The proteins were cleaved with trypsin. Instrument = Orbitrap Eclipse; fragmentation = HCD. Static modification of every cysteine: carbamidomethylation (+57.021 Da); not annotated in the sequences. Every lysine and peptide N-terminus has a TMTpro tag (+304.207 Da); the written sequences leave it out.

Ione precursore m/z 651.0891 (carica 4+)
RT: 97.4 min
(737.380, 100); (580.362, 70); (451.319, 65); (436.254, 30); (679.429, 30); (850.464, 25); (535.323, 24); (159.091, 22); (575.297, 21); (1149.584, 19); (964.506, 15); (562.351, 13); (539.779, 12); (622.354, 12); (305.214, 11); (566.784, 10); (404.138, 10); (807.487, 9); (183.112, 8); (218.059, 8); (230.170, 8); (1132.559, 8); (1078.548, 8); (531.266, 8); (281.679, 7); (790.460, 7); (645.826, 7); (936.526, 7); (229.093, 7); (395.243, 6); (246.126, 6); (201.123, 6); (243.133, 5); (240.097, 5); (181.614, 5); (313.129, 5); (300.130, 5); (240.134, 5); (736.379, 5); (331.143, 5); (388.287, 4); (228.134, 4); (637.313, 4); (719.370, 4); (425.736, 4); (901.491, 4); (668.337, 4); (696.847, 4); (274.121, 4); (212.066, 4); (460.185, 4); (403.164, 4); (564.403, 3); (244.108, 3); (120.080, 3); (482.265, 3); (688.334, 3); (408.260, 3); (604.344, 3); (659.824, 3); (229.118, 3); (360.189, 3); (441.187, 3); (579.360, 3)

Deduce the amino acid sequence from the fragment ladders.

Precursor m/z = 651.0891, charge = 4+, neutral mass = 2600.327 Da.

The y ions, taken from the C-terminus, build up from water plus a proton (19.018):
y1 451.319: +432.301 = K(+304.21)
y2 580.362: +129.043 = E
y3 679.429: +99.067 = V
y4 807.487: +128.058 = Q
y5 936.526: +129.039 = E
Whole peptide (MH+) minus the last y ion: 1664.81 = a gap that this step does not resolve

Take a proton (1.007) as the start and read the b series from the N-terminus:
b1 436.254: +435.247 = M with the terminal +304.21
b2 535.323: +99.069 = V
b3 622.354: +87.031 = S
b4 737.380: +115.026 = D
b5 850.464: +113.084 = L/I
b6 964.506: +114.042 = N
b7 1078.548: +114.042 = N
b8 1149.584: +71.036 = A

Between the cleavages of b 1149.584 and y 936.526, by the precursor mass: 516.23 = a gap that this step does not resolve

Partial sequence: MVSDLNNA[gap 516.23]EQVEK. Leu and Ile weigh the same, so both are written L.

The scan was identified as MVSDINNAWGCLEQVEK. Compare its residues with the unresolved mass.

516.23: WGC(+57.02)L, 516.215 by calculation
Calculated mass 2600.322 Da; observed 2600.327 Da.

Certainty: 99%
Fragment ions: 451.319 is y1 +K, 580.362 is y2 +E, 679.429 is y3 +V, 807.487 is y4 +Q, 936.526 is y5 +E, 436.254 is b1 +M, 535.323 is b2 +V, 622.354 is b3 +S, 737.380 is b4 +D, 850.464 is b5 +I, 964.506 is b6 +N, 1078.548 is b7 +N, 1149.584 is b8 +A, 562.351 is y2-H2O, 281.679 is y2-H2O++, 790.460 is y4-NH3, 395.243 is y4-H2O++, 604.344 is b3-H2O, 719.370 is b4-H2O, 1132.559 is b8-NH3, 408.260 is a1, 201.123 is DI-CO internal, 218.059 is GC internal, 228.134 is IN internal, 229.093 is NN internal, 229.118 is DI internal, 243.133 is LE internal, 244.108 is WG internal, 246.126 is CL-CO internal, 274.121 is CL internal, 300.130 is NNA internal, 331.143 is GCL internal, 403.164 is CLE internal, 404.138 is WGC internal, 460.185 is GCLE internal, 159.091 is imm W, 305.214 is cleaved tag